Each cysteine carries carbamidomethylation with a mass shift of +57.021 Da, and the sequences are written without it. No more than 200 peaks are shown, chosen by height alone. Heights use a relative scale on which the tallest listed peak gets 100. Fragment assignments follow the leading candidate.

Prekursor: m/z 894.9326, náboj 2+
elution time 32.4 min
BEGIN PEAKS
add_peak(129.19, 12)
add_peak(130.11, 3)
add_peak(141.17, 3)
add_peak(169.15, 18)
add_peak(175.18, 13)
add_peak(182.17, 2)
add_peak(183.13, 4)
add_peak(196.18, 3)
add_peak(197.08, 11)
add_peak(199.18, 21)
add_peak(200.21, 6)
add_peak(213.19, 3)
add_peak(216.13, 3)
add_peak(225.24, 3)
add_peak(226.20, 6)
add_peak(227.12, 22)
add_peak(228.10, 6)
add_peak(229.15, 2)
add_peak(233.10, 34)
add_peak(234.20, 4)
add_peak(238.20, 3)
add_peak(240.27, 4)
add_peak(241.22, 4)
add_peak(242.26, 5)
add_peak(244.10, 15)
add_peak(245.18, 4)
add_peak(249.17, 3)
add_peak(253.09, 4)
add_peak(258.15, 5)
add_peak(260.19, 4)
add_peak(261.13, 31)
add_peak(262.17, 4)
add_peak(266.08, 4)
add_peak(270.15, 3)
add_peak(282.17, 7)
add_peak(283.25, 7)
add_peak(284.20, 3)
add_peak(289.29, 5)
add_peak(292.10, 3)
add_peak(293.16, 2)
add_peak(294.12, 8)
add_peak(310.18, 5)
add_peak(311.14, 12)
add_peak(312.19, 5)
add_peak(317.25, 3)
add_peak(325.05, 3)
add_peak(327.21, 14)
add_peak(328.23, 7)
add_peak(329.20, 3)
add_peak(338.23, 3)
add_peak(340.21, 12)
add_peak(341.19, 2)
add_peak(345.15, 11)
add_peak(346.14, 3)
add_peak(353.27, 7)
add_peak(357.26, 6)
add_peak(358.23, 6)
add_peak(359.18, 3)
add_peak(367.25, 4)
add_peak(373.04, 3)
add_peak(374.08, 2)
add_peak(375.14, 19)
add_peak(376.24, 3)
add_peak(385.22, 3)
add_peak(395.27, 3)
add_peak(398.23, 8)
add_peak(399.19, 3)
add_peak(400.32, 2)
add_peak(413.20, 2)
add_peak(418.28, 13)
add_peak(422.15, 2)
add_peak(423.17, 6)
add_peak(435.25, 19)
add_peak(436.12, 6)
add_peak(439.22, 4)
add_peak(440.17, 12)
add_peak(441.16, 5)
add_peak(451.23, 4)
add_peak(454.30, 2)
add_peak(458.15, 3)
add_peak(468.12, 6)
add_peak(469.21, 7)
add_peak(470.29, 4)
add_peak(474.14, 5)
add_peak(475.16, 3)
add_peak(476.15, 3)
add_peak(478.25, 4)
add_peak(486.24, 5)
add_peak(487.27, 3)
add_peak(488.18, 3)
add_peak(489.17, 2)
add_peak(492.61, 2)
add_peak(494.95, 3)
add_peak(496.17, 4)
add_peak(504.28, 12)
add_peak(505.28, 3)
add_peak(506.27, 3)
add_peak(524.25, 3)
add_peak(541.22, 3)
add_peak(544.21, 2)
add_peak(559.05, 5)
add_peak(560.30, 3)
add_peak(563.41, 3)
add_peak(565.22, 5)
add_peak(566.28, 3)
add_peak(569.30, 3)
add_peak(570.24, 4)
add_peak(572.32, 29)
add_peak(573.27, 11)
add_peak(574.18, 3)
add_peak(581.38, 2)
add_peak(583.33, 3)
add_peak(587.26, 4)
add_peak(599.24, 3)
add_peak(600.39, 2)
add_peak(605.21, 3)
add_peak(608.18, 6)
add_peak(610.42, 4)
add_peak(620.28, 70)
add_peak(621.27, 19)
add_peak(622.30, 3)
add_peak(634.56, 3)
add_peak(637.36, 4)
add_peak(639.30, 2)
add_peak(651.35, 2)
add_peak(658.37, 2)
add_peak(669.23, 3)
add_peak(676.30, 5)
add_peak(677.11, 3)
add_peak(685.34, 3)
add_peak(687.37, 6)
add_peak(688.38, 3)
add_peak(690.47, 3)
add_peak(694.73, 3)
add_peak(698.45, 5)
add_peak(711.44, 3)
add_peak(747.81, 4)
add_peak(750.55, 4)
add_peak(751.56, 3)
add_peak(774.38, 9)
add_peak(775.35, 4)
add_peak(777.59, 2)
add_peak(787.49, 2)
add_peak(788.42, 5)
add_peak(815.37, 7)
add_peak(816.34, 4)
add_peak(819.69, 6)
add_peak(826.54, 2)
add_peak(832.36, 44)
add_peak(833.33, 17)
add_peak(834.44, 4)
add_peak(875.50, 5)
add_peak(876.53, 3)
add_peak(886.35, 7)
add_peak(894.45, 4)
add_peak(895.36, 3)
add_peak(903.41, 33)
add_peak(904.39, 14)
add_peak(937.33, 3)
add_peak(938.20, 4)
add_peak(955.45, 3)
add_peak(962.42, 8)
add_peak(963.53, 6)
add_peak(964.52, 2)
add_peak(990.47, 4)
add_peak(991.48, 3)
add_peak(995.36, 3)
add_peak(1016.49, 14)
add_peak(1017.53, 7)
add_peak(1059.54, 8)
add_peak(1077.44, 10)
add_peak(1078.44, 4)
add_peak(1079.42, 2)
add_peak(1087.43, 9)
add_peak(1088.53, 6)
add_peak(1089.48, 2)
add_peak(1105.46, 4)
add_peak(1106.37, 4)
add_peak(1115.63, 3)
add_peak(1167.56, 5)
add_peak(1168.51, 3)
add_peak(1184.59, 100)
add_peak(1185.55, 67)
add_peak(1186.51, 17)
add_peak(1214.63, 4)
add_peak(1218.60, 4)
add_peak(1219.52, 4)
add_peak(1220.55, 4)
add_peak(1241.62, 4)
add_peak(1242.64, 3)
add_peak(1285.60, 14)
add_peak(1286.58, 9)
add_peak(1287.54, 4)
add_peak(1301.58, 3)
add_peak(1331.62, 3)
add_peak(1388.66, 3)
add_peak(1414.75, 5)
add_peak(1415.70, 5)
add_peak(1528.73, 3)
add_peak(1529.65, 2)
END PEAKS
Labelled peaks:
ion	m/z
y1	175.18
y2	338.23
y3	435.25
y5	620.28
y7	832.36
y8	903.41
y9	1016.49
y10	1087.43
y11	1184.59
y12	1285.60
y13	1414.75
y14	1528.73
b2	261.13
b3	375.14
b4	504.28
b5	605.21
y3-NH3	418.28
y7-NH3	815.37
y11-NH3	1167.56
b2-NH3	244.10
b4-H2O	486.24
b5-H2O	587.26
b6-NH3	685.34
a2	233.10
b3 M+1	376.24
y3 M+1	436.12
b4 M+1	505.28
y5 M+1	621.27
y7-NH3 M+1	816.34
y7 M+1	833.33
y8 M+1	904.39
y9 M+1	1017.53
y10 M+1	1088.53
y11-NH3 M+1	1168.51
y11 M+1	1185.55
y12 M+1	1286.58
y13 M+1	1415.70
y14 M+1	1529.65
Potential peptides:
* M[+15.9949]LNETPALAPDGQPYR [secure, 99%]
Calculated monoisotopic mass: 1787.8512 Da
Intensity explained: 45%
Bonds covered: 12 of 15
Source protein: Aldose 1-epimerase (galM, P0A9C3)
Position in protein: 1-16

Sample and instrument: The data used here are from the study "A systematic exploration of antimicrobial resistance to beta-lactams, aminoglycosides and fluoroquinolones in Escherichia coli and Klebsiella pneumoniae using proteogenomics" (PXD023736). The specimen is from Escherichia coli. The sample: material: cell pellet; medium: Mueller-Hinton II broth; time: overnight culture. The digestion used trypsin. The instrument was Orbitrap Fusion Lumos, and the fragmentation method was HCD. Expect fragment mass errors of up to 0.5 m/z.